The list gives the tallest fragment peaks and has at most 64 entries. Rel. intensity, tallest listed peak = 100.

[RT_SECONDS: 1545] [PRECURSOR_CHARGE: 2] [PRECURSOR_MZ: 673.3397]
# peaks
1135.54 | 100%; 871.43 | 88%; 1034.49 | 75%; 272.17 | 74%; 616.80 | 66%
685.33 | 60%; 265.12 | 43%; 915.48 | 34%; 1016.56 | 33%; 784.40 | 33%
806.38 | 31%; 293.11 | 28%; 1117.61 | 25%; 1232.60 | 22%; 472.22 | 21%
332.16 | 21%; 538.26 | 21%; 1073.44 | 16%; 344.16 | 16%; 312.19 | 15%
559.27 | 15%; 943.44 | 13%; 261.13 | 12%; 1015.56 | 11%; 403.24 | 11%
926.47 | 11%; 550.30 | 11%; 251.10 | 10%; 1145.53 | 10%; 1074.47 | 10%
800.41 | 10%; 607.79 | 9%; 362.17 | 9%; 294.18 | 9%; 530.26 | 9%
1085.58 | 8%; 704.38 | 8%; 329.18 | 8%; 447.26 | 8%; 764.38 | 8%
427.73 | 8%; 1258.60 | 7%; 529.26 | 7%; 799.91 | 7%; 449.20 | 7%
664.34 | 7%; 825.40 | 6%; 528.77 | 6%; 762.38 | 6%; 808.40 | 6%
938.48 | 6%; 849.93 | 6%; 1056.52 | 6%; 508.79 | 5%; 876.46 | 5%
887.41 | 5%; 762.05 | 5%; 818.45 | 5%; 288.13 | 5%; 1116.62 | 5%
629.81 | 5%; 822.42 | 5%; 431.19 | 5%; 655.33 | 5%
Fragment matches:
- y9, 1135.54
- y7, 871.43
- y8, 1034.49
- y10 2+, 616.80
- y5, 685.33
- int TY, 265.12
- y6, 784.40
- int YE, 293.11
- y10, 1232.60
- y4, 538.26
- int PTY-H2O, 344.16
- b3, 312.19
- y9-H2O 2+, 559.27
- int YS, 251.10
- y10-H2O 2+, 607.79
- int PTY, 362.17
- b3-H2O, 294.18
- int PTYS, 449.20
- precursor-H2O 2+, 664.34
Assignment: LPTYSVFYEAR (prob. 0.99)
Monoisotopic mass: 1344.6714 Da
Explained intensity: 54%
Bond coverage: 7 of 10
Protein match: Glutamine-dependent NAD(+) synthetase (nadE, Q84FA9)
Residues: 116-126
Taxon: Myxococcus xanthus
Precursor neutral mass: 1344.665 Da
Residues whose order the peaks leave open: Y8-R11

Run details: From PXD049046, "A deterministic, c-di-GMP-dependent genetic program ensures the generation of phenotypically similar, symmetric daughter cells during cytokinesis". The sample was obtained from Myxococcus xanthus. The sample: material: cells; treatment: biotin 100 µM and cephalexin 35 µg/ml; time: 4 h; medium: 1% CTT liquid medium; extract: streptavidin enrichment of biotinylated proteins, on-bead tryptic digest. Digest: trypsin. MS/MS on Orbitrap Exploris 480, fragmentation by HCD.